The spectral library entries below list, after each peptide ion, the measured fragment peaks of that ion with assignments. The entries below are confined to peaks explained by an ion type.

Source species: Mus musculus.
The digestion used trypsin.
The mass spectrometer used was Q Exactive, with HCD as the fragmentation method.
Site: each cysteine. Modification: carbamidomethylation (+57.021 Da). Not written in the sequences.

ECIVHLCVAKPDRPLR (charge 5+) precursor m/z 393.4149
175.1191 416 y1
271.1807 124 y4^2
272.0706 267 b2-18
288.2044 96 y2
377.2224 999 y6^2
441.2731 164 y7^2
442.2526 140 y11^3
476.7902 334 y8^2
487.9423 765 y12^3
520.9616 150 y13^3
521.2983 269 y13^3 13C
526.3236 196 y9^2
606.3367 452 y10^2
662.8781 217 y11^2
Match probability: 0.99

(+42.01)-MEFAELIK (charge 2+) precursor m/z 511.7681
84.0450 302 E-18 immonium
84.0808 191 K-17 immonium
86.0968 888 L/I immonium
102.0555 999 E immonium
104.0532 799 M immonium
120.0807 567 F immonium
130.0855 146 y1-17
146.0636 893 a1
147.1130 306 y1
174.0586 865 b1
260.1978 330 y2
303.1003 165 b2
373.2810 259 y3
573.3629 320 y5
720.4269 441 y6
Match probability: 0.99

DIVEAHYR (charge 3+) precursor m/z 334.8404
72.0811 720 V immonium
84.0447 23 E-18 immonium
86.0967 453 L/I immonium
88.0396 96 a1
102.0552 62 E immonium
110.0714 207 H immonium
112.0871 20 R-17 immonium
136.0756 36 Y immonium
158.0928 18 y1-17
175.1190 142 y1
201.1235 999 a2
229.1183 160 b2
238.1241 121 y3^2
273.6429 127 y4^2
329.1589 161 precursor-17^3
372.1672 11 internal-AHY
387.6985 118 y6^2
475.2417 75 y3
529.2551 13 y4-17
546.2786 250 y4
657.3091 16 y5-18
675.3220 145 y5
Match probability: 0.99

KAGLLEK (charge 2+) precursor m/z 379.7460
84.0447 75 E-18 immonium
84.0811 828 K-17 immonium
86.0967 999 L/I immonium
101.1075 39 a1
102.0552 72 E immonium
129.1024 681 y1-18
130.0864 208 y1-17
147.1129 329 y1
240.1342 78 b3-17
242.1497 21 internal-AGL
258.1454 53 y2-18
276.1556 58 y2
353.2183 29 b4-17
371.2291 127 precursor-17^2
389.2404 33 y3
502.3235 37 y4
612.3771 35 b6
613.3594 45 y6-17
630.3831 41 y6
Match probability: 0.99

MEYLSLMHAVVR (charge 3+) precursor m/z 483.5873
102.0554 116 E immonium
104.0531 999 M immonium
110.0712 426 H immonium
136.0758 725 Y immonium
173.1284 355 internal-LS-28
175.1192 303 y1
201.1231 150 internal-LS
233.0958 650 a2
249.1601 430 internal-YL-28
261.0908 408 b2
274.1854 90 y2
277.1560 116 internal-YL
291.1801 296 y5^2
356.6993 148 y6^2
373.2565 106 y3
444.2919 315 y4
456.7567 194 y8^2
513.3015 336 y9^2
581.3539 410 y5
594.8340 101 y10^2
712.3900 325 y6
825.4714 199 y7
912.5070 457 y8
1025.5820 134 y9
Match probability: 0.99